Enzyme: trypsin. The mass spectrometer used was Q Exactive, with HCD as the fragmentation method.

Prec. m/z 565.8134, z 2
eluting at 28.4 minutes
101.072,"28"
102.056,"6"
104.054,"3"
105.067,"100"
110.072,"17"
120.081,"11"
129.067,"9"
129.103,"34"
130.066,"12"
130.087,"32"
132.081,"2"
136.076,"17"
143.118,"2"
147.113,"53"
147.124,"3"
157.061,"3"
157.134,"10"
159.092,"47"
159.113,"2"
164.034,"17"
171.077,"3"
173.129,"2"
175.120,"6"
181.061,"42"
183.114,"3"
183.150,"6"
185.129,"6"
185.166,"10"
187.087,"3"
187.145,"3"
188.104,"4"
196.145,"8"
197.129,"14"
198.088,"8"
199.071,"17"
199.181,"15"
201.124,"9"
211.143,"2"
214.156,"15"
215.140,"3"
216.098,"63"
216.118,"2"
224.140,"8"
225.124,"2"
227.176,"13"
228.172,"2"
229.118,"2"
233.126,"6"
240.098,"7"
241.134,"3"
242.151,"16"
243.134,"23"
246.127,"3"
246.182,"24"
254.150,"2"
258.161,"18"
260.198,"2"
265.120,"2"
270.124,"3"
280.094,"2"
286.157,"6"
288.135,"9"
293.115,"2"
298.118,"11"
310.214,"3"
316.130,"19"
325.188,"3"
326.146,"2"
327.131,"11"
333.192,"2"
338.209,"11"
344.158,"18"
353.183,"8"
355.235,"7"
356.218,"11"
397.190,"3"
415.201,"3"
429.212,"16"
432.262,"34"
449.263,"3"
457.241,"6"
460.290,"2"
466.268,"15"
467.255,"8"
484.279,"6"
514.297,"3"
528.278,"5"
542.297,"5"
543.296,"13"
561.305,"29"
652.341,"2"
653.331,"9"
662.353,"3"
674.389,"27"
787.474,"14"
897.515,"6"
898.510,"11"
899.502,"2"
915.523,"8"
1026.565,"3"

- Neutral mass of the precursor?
  It comes to 1129.612 Da, via (m/z − 1.00728) × 2.

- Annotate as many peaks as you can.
  147.11 y1 +K
246.18 y2 +V
432.26 y3 +W
561.31 y4 +E
674.39 y5 +I
787.47 y6 +L
216.10 b2 +SQ
344.16 b3 +Q
457.24 b4 +L
129.10 y1-H2O
130.09 y1-NH3
228.17 y2-H2O
543.30 y4-H2O
897.52 y7-H2O
898.51 y7-NH3
449.26 y7-H2O 2+
1026.57 y8-NH3
198.09 b2-H2O
199.07 b2-NH3
326.15 b3-H2O
327.13 b3-NH3
188.10 a2
338.21 LIE-H2O internal
355.24 QLI internal
356.22 LIE internal
397.19 EWV-H2O internal
415.20 EWV internal
429.21 IEW internal
484.28 QLIE internal
542.30 LIEW internal
101.07 imm Q
102.06 imm E
159.09 imm W

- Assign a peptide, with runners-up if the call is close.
  SQQLIEWVK (0.99)